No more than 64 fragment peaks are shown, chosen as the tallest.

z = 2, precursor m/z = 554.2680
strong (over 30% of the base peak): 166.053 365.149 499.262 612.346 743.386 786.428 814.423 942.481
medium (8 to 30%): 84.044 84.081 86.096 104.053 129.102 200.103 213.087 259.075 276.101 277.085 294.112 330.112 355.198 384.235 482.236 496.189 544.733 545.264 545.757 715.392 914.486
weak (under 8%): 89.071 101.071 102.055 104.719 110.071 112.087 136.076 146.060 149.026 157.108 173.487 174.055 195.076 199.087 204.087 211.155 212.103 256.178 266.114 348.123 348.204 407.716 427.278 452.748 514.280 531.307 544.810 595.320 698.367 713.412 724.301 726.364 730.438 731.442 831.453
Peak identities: y1 +M(ox) 166.05; y2 +Q 294.11; y3 +A 365.15; y4 +M 496.19; y6 +DL 724.30; b2 +RV 256.18; b3 +Q 384.24; b4 +D 499.26; b5 +L 612.35; b6 +M 743.39; b7 +A 814.42; b7(2+) 407.72; b8 +Q 942.48; y1-64 102.06; y2-18 276.10; y2-17 277.09; y3-17 348.12; b4-17 482.24; b5-17 595.32; b6-17 726.36; a6 715.39; a7 786.43; a8 914.49; parent-18(2+) 545.26; parent-17(2+) 545.76; int. AQ 200.10; imm. Q-17 84.04; imm. L/I 86.10; imm. Q 101.07; imm. M 104.05; imm. R-17 112.09
Match: RVQDLMAQM(ox) - confident, 99%
Intensity explained: 77% | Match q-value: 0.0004 | Organism: Homo sapiens

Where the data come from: Sample organism: Homo sapiens. Recorded for this sample: run type: fraction series; strain: SK-N-MC expressing HLA-A*02:01; material: cells; health: Ewing sarcoma; treatment: interferon gamma; dose: 100 IU/mL; time: 24 h; extract: HLA class I peptides (bb7.2 immunoprecipitation); fraction: 10. Keep in mind that nobody digested this sample with a protease before measuring it. The mass spectrometer used was Orbitrap Fusion, with HCD as the fragmentation method.